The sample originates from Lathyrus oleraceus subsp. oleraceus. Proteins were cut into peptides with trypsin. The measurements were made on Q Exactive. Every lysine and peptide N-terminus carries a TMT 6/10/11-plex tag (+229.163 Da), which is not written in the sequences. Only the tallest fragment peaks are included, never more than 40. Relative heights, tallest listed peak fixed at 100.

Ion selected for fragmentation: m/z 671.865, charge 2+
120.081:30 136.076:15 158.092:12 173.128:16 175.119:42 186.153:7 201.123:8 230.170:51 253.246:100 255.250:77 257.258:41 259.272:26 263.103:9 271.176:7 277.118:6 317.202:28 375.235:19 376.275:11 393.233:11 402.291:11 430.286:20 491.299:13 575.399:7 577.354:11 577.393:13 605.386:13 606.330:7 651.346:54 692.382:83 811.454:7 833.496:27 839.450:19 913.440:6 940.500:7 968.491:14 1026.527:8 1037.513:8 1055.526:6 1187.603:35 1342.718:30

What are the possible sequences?
* SIFDFESIR (confident)

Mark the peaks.
F immonium 120.081
y1-NH3 158.092
internal-SI-CO 173.128
y1 175.119
internal-SI 201.123
cleaved tag 230.170
internal-FD 263.103
y2-NH3 271.176
internal-FE 277.118
b1 317.202
y3 375.235
a2 402.291
b2 430.286
b3 577.354
y5 651.346
b4 692.382
a5 811.454
b5 839.450
y7 913.440
a6 940.500
b6 968.491
y8 1026.527
b7-H2O 1037.513
b7 1055.526
precursor 1342.718